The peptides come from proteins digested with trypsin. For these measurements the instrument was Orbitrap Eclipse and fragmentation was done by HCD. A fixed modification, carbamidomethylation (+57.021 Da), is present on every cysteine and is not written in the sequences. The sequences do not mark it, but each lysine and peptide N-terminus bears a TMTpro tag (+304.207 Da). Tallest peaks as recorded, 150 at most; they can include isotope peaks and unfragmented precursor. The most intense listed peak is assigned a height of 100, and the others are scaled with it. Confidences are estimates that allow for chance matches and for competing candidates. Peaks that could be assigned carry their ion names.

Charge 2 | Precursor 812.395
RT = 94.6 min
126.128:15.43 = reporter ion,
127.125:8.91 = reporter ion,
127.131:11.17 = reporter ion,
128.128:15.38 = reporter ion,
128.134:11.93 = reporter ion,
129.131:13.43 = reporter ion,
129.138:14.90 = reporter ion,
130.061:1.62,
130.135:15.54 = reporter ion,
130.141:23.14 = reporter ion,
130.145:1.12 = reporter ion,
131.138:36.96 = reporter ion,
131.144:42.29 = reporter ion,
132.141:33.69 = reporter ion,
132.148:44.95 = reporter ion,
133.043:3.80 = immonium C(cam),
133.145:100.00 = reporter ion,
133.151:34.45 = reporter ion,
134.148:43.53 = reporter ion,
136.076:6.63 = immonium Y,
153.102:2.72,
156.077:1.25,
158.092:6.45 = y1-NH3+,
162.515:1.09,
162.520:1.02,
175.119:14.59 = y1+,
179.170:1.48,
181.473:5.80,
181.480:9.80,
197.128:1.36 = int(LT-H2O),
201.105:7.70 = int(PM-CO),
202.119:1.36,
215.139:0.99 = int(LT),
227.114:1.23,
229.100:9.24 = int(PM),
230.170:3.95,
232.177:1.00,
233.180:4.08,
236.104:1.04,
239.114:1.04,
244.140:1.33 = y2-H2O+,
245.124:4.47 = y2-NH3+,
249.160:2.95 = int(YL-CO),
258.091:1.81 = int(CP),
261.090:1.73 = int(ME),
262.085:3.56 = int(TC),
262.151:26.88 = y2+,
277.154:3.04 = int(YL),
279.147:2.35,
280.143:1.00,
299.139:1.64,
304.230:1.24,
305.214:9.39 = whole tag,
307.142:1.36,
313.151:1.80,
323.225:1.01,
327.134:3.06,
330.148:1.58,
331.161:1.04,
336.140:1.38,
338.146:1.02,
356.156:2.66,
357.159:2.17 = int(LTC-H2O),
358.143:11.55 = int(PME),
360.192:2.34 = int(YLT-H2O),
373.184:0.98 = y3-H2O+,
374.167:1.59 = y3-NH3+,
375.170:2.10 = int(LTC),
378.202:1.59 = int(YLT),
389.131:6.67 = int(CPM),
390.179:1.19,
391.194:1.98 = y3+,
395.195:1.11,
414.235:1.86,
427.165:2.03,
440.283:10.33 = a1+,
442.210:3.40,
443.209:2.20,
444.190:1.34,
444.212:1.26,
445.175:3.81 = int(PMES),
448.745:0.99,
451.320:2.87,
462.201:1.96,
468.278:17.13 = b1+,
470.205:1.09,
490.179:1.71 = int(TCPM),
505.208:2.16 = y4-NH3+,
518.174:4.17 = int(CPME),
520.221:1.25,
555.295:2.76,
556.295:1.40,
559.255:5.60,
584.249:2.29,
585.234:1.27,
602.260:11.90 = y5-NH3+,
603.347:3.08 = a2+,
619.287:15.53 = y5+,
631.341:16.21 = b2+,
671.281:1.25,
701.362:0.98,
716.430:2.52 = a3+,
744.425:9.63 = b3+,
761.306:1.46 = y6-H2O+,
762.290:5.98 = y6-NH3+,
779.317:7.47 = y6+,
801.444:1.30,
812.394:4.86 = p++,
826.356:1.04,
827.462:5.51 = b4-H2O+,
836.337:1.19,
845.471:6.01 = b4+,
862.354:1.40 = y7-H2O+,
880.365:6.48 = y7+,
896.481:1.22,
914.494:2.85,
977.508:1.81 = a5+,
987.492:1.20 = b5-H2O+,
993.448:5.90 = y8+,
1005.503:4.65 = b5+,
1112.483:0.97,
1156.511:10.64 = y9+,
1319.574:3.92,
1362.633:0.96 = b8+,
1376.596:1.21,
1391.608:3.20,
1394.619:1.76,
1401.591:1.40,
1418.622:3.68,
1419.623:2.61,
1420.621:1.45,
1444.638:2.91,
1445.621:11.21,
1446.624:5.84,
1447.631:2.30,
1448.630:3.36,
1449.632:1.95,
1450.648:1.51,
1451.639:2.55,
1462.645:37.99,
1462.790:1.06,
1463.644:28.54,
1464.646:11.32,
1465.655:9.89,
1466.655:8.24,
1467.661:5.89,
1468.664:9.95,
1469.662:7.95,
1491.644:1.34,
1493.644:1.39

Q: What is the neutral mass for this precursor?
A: It is 1622.775 Da, since (m/z − 1.00728) × 2 gives that value.

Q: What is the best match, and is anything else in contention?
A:
* YYLTCPMESR (99%)